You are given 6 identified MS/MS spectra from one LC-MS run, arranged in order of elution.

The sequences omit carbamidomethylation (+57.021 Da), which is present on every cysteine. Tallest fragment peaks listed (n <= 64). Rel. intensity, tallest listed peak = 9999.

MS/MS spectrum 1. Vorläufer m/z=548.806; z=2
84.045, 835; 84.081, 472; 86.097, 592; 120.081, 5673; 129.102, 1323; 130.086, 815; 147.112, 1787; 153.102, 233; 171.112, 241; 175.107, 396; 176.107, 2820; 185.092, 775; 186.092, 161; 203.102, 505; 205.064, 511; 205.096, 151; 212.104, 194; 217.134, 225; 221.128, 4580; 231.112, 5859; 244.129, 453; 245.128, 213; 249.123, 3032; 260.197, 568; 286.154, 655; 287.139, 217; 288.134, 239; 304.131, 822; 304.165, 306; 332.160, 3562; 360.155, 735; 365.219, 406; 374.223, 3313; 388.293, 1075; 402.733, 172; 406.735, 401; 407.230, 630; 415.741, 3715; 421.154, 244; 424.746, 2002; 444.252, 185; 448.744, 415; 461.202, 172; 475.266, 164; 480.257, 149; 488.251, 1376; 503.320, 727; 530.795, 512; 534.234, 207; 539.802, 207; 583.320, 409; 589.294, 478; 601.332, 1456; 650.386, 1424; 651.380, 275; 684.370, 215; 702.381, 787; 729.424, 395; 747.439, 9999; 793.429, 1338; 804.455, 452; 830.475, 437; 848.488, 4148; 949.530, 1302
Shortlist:
1. FTTPFDKLK (prob. 99%)
Peak annotations:
84.045, 835 ?; 84.081, 472 imm K-NH3; 86.097, 592 imm L/I; 120.081, 5673 imm F; 129.102, 1323 y1-H2O; 130.086, 815 y1-NH3; 147.112, 1787 y1; 153.102, 233 ?; 171.112, 241 ?; 175.107, 396 TT-CO internal; 176.107, 2820 ?; 185.092, 775 TT-H2O internal; 186.092, 161 ?; 203.102, 505 TT internal; 205.064, 511 ?; 205.096, 151 ?; 212.104, 194 ?; 217.134, 225 PF-CO internal; 221.128, 4580 a2; 231.112, 5859 b2-H2O; 244.129, 453 DK internal; 245.128, 213 PF internal; 249.123, 3032 b2; 260.197, 568 y2; 286.154, 655 ?; 287.139, 217 ?; 288.134, 239 ?; 304.131, 822 ?; 304.165, 306 ?; 332.160, 3562 b3-H2O; 360.155, 735 PFD internal; 365.219, 406 y6-H2O²⁺; 374.223, 3313 y6²⁺; 388.293, 1075 y3; 402.733, 172 ?; 406.735, 401 ?; 407.230, 630 ?; 415.741, 3715 y7-H2O²⁺; 421.154, 244 ?; 424.746, 2002 y7²⁺; 444.252, 185 ?; 448.744, 415 ?; 461.202, 172 TPFD internal; 475.266, 164 y8²⁺; 480.257, 149 ?; 488.251, 1376 PFDK internal; 503.320, 727 y4; 530.795, 512 ?; 534.234, 207 ?; 539.802, 207 precursor-H2O²⁺; 583.320, 409 ?; 589.294, 478 ?; 601.332, 1456 PFDKL internal; 650.386, 1424 y5; 651.380, 275 ?; 684.370, 215 ?; 702.381, 787 ?; 729.424, 395 y6-H2O; 747.439, 9999 y6; 793.429, 1338 ?; 804.455, 452 ?; 830.475, 437 y7-H2O; 848.488, 4148 y7; 949.530, 1302 y8

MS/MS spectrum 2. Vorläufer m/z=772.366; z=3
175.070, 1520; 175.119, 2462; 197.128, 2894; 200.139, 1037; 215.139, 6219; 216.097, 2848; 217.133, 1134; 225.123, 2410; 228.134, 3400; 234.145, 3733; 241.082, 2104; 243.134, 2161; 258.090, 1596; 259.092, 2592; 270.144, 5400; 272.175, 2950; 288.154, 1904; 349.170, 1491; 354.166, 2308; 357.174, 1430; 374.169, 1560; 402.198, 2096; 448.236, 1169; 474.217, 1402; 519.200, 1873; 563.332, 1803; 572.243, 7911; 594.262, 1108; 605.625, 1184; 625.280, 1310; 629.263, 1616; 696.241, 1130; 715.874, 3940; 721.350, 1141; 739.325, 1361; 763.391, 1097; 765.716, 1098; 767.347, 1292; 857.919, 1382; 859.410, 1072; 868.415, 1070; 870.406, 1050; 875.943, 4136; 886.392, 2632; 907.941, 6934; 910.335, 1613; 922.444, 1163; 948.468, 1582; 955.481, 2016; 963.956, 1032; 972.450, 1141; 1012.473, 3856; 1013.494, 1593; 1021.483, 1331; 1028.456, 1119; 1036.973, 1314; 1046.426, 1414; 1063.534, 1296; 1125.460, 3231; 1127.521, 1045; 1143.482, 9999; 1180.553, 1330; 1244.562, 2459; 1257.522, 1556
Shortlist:
1. EIEEPFESTQIGSSAM[Oxidation]PYKR (prob. 90%)
Peak annotations:
175.070, 1520 ?; 175.119, 2462 y1; 197.128, 2894 ?; 200.139, 1037 ?; 215.139, 6219 a2; 216.097, 2848 ?; 217.133, 1134 ?; 225.123, 2410 b2-H2O; 228.134, 3400 ?; 234.145, 3733 ?; 241.082, 2104 ?; 243.134, 2161 b2; 258.090, 1596 ?; 259.092, 2592 ?; 270.144, 5400 ?; 272.175, 2950 ?; 288.154, 1904 ?; 349.170, 1491 ?; 354.166, 2308 b3-H2O; 357.174, 1430 ?; 374.169, 1560 EPF internal; 402.198, 2096 ?; 448.236, 1169 ?; 474.217, 1402 ?; 519.200, 1873 ?; 563.332, 1803 y4; 572.243, 7911 ?; 594.262, 1108 ?; 605.625, 1184 ?; 625.280, 1310 ?; 629.263, 1616 ?; 696.241, 1130 ?; 715.874, 3940 ?; 721.350, 1141 y13²⁺; 739.325, 1361 ?; 763.391, 1097 ?; 765.716, 1098 ?; 767.347, 1292 ?; 857.919, 1382 ?; 859.410, 1072 y15²⁺; 868.415, 1070 ?; 870.406, 1050 ?; 875.943, 4136 y16-CH4SO²⁺; 886.392, 2632 ?; 907.941, 6934 y16²⁺; 910.335, 1613 ?; 922.444, 1163 ?; 948.468, 1582 ?; 955.481, 2016 y8; 963.956, 1032 y17-NH3²⁺; 972.450, 1141 y17²⁺; 1012.473, 3856 y9; 1013.494, 1593 ?; 1021.483, 1331 ?; 1028.456, 1119 y18-NH3²⁺; 1036.973, 1314 y18²⁺; 1046.426, 1414 ?; 1063.534, 1296 ?; 1125.460, 3231 ?; 1127.521, 1045 ?; 1143.482, 9999 ?; 1180.553, 1330 ?; 1244.562, 2459 ?; 1257.522, 1556 ?

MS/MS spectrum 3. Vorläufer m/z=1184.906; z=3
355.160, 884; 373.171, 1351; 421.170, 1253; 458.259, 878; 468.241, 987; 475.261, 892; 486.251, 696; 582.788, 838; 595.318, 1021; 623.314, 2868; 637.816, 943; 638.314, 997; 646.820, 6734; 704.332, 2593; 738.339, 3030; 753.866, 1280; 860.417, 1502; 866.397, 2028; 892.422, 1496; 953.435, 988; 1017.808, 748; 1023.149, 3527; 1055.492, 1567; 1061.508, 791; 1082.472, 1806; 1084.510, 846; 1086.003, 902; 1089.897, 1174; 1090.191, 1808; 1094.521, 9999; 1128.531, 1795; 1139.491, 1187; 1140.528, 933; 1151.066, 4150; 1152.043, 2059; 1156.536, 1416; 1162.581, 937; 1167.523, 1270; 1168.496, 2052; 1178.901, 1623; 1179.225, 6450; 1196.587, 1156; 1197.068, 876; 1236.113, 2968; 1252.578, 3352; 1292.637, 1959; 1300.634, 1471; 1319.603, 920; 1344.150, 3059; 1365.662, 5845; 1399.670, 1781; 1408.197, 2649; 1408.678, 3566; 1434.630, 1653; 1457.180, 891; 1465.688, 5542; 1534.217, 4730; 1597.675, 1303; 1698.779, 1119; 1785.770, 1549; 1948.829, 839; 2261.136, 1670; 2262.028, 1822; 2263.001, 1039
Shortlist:
1. VADSIHDQSEGILPNQENVVDQNENSELFRR (prob. 99%)
Peak annotations:
355.160, 884 b4-H2O; 373.171, 1351 b4; 421.170, 1253 ?; 458.259, 878 a5; 468.241, 987 b5-H2O; 475.261, 892 ?; 486.251, 696 b5; 582.788, 838 y9²⁺; 595.318, 1021 a6; 623.314, 2868 b6; 637.816, 943 y10-H2O²⁺; 638.314, 997 y10-H2O²⁺ iso1; 646.820, 6734 y10²⁺; 704.332, 2593 y11²⁺; 738.339, 3030 b7; 753.866, 1280 y12²⁺; 860.417, 1502 y14²⁺; 866.397, 2028 b8; 892.422, 1496 ?; 953.435, 988 b9; 1017.808, 748 ?; 1023.149, 3527 ?; 1055.492, 1567 ?; 1061.508, 791 ?; 1082.472, 1806 b10; 1084.510, 846 ?; 1086.003, 902 y18-NH3²⁺; 1089.897, 1174 ?; 1090.191, 1808 ?; 1094.521, 9999 y18²⁺; 1128.531, 1795 ?; 1139.491, 1187 b11; 1140.528, 933 ?; 1151.066, 4150 y19²⁺; 1152.043, 2059 ?; 1156.536, 1416 ?; 1162.581, 937 ?; 1167.523, 1270 ?; 1168.496, 2052 ?; 1178.901, 1623 precursor-H2O³⁺; 1179.225, 6450 precursor-NH3³⁺; 1196.587, 1156 ?; 1197.068, 876 ?; 1236.113, 2968 y21²⁺; 1252.578, 3352 b12; 1292.637, 1959 y10; 1300.634, 1471 y22²⁺; 1319.603, 920 ?; 1344.150, 3059 y23²⁺; 1365.662, 5845 b13; 1399.670, 1781 y24-NH3²⁺; 1408.197, 2649 ?; 1408.678, 3566 ?; 1434.630, 1653 ?; 1457.180, 891 y25-NH3²⁺; 1465.688, 5542 y25²⁺; 1534.217, 4730 y26²⁺; 1597.675, 1303 ?; 1698.779, 1119 ?; 1785.770, 1549 ?; 1948.829, 839 ?; 2261.136, 1670 ?; 2262.028, 1822 ?; 2263.001, 1039 ?

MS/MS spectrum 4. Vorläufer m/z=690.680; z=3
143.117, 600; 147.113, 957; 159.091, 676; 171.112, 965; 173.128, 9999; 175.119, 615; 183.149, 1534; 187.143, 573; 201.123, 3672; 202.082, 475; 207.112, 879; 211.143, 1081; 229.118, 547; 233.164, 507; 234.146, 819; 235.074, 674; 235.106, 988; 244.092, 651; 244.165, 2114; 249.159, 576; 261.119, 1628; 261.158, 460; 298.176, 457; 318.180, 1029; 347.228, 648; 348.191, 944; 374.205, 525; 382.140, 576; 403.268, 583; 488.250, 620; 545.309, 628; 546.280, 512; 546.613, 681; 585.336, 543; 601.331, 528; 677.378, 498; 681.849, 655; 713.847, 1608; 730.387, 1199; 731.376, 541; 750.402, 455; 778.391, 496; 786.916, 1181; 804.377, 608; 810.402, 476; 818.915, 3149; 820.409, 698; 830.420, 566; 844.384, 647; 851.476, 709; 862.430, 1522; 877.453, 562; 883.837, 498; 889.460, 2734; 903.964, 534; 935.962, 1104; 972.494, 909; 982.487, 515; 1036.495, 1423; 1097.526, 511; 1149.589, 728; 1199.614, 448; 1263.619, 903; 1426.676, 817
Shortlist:
1. KLRECMLDFFGQELQR (prob. 90%)
Peak annotations:
143.117, 600 ?; 147.113, 957 ?; 159.091, 676 ?; 171.112, 965 ?; 173.128, 9999 ?; 175.119, 615 y1; 183.149, 1534 ?; 187.143, 573 ?; 201.123, 3672 ?; 202.082, 475 ?; 207.112, 879 ?; 211.143, 1081 ?; 229.118, 547 ?; 233.164, 507 ?; 234.146, 819 ?; 235.074, 674 ?; 235.106, 988 ?; 244.092, 651 ?; 244.165, 2114 ?; 249.159, 576 ?; 261.119, 1628 ?; 261.158, 460 ?; 298.176, 457 ?; 318.180, 1029 ?; 347.228, 648 ?; 348.191, 944 ?; 374.205, 525 ?; 382.140, 576 ?; 403.268, 583 ?; 488.250, 620 ?; 545.309, 628 y4; 546.280, 512 ?; 546.613, 681 ?; 585.336, 543 ?; 601.331, 528 ?; 677.378, 498 ?; 681.849, 655 ?; 713.847, 1608 ?; 730.387, 1199 y6; 731.376, 541 ?; 750.402, 455 ?; 778.391, 496 ?; 786.916, 1181 ?; 804.377, 608 ?; 810.402, 476 ?; 818.915, 3149 ?; 820.409, 698 ?; 830.420, 566 ?; 844.384, 647 ?; 851.476, 709 ?; 862.430, 1522 ?; 877.453, 562 y7; 883.837, 498 ?; 889.460, 2734 ?; 903.964, 534 ?; 935.962, 1104 ?; 972.494, 909 ?; 982.487, 515 ?; 1036.495, 1423 ?; 1097.526, 511 ?; 1149.589, 728 ?; 1199.614, 448 ?; 1263.619, 903 ?; 1426.676, 817 ?
Likely co-fragmented peptide: SIFSPIYNIM[Oxidation]PDKSDLSK, 3+, precursor 691.02. Ions: 147.113 = y1, 201.123 = b2, 234.146 = y2, 347.228 = y3, 348.191 = b3, 677.378 = y6, 889.460 = y8, 1036.495 = y9, 1149.589 = y10, 1263.619 = y11

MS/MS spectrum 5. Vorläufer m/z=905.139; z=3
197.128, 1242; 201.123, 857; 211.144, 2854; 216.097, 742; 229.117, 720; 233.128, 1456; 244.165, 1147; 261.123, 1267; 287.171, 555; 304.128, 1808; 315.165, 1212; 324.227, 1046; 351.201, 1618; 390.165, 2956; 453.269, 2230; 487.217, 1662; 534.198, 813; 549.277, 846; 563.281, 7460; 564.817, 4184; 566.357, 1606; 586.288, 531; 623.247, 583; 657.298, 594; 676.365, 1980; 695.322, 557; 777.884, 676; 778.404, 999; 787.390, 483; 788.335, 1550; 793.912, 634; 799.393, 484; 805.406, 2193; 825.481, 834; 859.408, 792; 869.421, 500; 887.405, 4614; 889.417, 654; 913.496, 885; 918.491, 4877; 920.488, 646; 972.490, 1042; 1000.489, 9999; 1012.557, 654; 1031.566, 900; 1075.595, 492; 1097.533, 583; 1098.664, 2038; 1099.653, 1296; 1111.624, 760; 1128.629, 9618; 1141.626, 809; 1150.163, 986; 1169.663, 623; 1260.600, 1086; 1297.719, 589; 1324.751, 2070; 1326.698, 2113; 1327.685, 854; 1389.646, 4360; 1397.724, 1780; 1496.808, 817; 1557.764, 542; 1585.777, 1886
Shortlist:
1. YGIADHMVLPYEPVPILEIPDFGK (prob. 99%)
Peak annotations:
197.128, 1242 PV internal; 201.123, 857 ?; 211.144, 2854 LP internal; 216.097, 742 ?; 229.117, 720 ?; 233.128, 1456 PY-CO internal; 244.165, 1147 ?; 261.123, 1267 PY internal; 287.171, 555 ?; 304.128, 1808 ?; 315.165, 1212 ?; 324.227, 1046 PIL internal; 351.201, 1618 y3; 390.165, 2956 PYE internal; 453.269, 2230 PILE internal; 487.217, 1662 PYEP internal; 534.198, 813 ?; 549.277, 846 b10²⁺; 563.281, 7460 y5; 564.817, 4184 y10²⁺; 566.357, 1606 PILEI internal; 586.288, 531 PYEPV internal; 623.247, 583 ?; 657.298, 594 b6; 676.365, 1980 y6; 695.322, 557 b12²⁺; 777.884, 676 ?; 778.404, 999 ?; 787.390, 483 y7-H2O; 788.335, 1550 b7; 793.912, 634 ?; 799.393, 484 ?; 805.406, 2193 y7; 825.481, 834 ?; 859.408, 792 a8; 869.421, 500 ?; 887.405, 4614 b8; 889.417, 654 ?; 913.496, 885 ?; 918.491, 4877 y8; 920.488, 646 ?; 972.490, 1042 a9; 1000.489, 9999 b9; 1012.557, 654 ?; 1031.566, 900 y9; 1075.595, 492 ?; 1097.533, 583 b10; 1098.664, 2038 ?; 1099.653, 1296 ?; 1111.624, 760 ?; 1128.629, 9618 y10; 1141.626, 809 ?; 1150.163, 986 ?; 1169.663, 623 ?; 1260.600, 1086 b11; 1297.719, 589 ?; 1324.751, 2070 y12; 1326.698, 2113 ?; 1327.685, 854 ?; 1389.646, 4360 b12; 1397.724, 1780 ?; 1496.808, 817 ?; 1557.764, 542 a14; 1585.777, 1886 b14
Likely co-fragmented peptide: SAGVVAGQEVAAVVAEEPK, 2+, precursor 905.98. Ions: 216.097 = b3, 244.165 = y2, 315.165 = b4, 799.393 = b9, 913.496 = y9, 1012.557 = y10, 1397.724 = y14

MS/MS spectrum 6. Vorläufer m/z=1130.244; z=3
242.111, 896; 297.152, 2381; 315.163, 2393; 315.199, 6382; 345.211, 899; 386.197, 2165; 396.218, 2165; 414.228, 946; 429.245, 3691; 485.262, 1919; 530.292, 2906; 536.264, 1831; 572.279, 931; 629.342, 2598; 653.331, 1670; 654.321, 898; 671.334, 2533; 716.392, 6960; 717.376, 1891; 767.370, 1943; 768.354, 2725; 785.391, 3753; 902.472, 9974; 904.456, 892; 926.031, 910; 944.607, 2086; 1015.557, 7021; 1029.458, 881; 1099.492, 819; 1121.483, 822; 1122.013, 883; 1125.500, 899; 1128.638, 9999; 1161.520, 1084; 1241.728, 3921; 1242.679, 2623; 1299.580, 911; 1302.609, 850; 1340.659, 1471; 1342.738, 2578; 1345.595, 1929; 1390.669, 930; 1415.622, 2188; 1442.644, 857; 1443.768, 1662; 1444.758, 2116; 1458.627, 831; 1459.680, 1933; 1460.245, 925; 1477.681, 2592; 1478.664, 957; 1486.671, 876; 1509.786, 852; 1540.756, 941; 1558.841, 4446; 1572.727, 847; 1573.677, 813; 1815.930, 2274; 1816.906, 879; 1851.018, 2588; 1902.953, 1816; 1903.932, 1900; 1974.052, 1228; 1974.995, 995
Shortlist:
1. VNTVAWNPESSMVASGSLDTTIIIWSVTNPAK (prob. 90%)
Peak annotations:
242.111, 896 ?; 297.152, 2381 b3-H2O; 315.163, 2393 b3; 315.199, 6382 y3; 345.211, 899 ?; 386.197, 2165 ?; 396.218, 2165 ?; 414.228, 946 ?; 429.245, 3691 y4; 485.262, 1919 ?; 530.292, 2906 y5; 536.264, 1831 ?; 572.279, 931 ?; 629.342, 2598 ?; 653.331, 1670 ?; 654.321, 898 b6-NH3; 671.334, 2533 ?; 716.392, 6960 y7; 717.376, 1891 ?; 767.370, 1943 ?; 768.354, 2725 ?; 785.391, 3753 b7; 902.472, 9974 y8; 904.456, 892 ?; 926.031, 910 ?; 944.607, 2086 ?; 1015.557, 7021 y9; 1029.458, 881 ?; 1099.492, 819 ?; 1121.483, 822 ?; 1122.013, 883 ?; 1125.500, 899 ?; 1128.638, 9999 y10; 1161.520, 1084 ?; 1241.728, 3921 y11; 1242.679, 2623 ?; 1299.580, 911 ?; 1302.609, 850 ?; 1340.659, 1471 ?; 1342.738, 2578 ?; 1345.595, 1929 ?; 1390.669, 930 ?; 1415.622, 2188 ?; 1442.644, 857 ?; 1443.768, 1662 ?; 1444.758, 2116 ?; 1458.627, 831 ?; 1459.680, 1933 ?; 1460.245, 925 ?; 1477.681, 2592 ?; 1478.664, 957 ?; 1486.671, 876 ?; 1509.786, 852 ?; 1540.756, 941 ?; 1558.841, 4446 y14; 1572.727, 847 ?; 1573.677, 813 ?; 1815.930, 2274 ?; 1816.906, 879 ?; 1851.018, 2588 ?; 1902.953, 1816 ?; 1903.932, 1900 ?; 1974.052, 1228 y19; 1974.995, 995 ?

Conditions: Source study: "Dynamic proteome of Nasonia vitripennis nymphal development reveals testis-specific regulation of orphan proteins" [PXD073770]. Species sampled: Nasonia vitripennis. The proteins had been digested by trypsin. The mass spectrometer used for acquisition was Q Exactive HF.